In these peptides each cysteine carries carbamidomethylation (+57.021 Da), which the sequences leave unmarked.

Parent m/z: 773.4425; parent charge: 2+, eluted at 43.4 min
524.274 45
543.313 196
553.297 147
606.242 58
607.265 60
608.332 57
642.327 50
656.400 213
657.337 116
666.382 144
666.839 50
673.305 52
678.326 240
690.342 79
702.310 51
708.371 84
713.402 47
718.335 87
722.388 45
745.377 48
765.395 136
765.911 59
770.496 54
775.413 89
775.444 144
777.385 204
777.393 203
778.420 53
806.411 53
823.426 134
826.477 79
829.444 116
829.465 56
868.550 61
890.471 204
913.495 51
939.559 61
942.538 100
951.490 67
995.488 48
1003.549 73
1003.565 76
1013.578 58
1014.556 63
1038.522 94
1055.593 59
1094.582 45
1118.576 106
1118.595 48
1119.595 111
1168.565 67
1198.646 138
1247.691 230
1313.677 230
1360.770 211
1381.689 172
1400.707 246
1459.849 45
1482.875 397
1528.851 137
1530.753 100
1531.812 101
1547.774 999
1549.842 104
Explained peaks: y6 = 678.33 | b6 = 656.40 | y8 = 890.47 | y7 = 777.39 | b5 = 543.31 | y8-CH4SO = 826.48 | y9 = 1003.57 | b8 = 868.55 | y9-CH4SO = 939.56 | y10 = 1118.60
Rank 1: SVIKN[Deamidated]IIVLDM[Oxidation]AGR
Confidence in the match: 0.75
Alternatives: none close

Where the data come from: Sample species: Chryseobacterium nematophagum. Experimental condition: material: culture supernatant (secreted proteins); genotype: wild type; time: overnight culture; extract: TCA precipitation. Digestion of the proteins employed trypsin. Which instrument? timsTOF HT.